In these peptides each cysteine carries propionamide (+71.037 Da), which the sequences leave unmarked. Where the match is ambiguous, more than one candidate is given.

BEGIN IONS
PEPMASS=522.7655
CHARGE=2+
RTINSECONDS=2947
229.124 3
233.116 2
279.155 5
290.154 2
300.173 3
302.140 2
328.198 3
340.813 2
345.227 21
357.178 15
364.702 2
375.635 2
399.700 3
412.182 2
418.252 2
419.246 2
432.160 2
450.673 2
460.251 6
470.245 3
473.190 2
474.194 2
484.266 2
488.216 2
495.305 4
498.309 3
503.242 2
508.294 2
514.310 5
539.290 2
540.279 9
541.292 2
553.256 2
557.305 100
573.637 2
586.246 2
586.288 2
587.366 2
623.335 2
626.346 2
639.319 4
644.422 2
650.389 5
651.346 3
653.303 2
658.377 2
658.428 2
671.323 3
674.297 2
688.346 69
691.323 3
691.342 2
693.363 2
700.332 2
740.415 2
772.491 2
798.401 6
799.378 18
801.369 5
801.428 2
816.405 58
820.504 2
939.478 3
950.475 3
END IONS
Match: DIQMPDGIR - 99%
Formula: C43H73N13O15S | Monoisotopic mass: 1043.5070 Da | Explained intensity: 73% | From protein: Cytoplasmic dynein 1 heavy chain 1 (DYNC1H1, Q14204) | Protein's organism: Homo sapiens
Fragment assignments: 279.155 = y5++, 328.198 = y3-NH3, 345.227 = y3, 357.178 = b3, 399.700 = y7-H2O++, 460.251 = y4, 470.245 = internal-IQMP, 488.216 = b4, 539.290 = y5-H2O, 540.279 = y5-NH3, 557.305 = y5, 671.323 = y6-NH3, 688.346 = y6, 798.401 = y7-H2O, 799.378 = y7-NH3, 816.405 = y7

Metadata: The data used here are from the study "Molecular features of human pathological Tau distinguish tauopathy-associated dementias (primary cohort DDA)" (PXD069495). Biological source: Homo sapiens. Sample details: material: cerebral cortex; clinical group: Alzheimer disease; extract: sarkosyl-insoluble fraction. Proteins were cut into peptides with trypsin. Instrument | timsTOF Pro.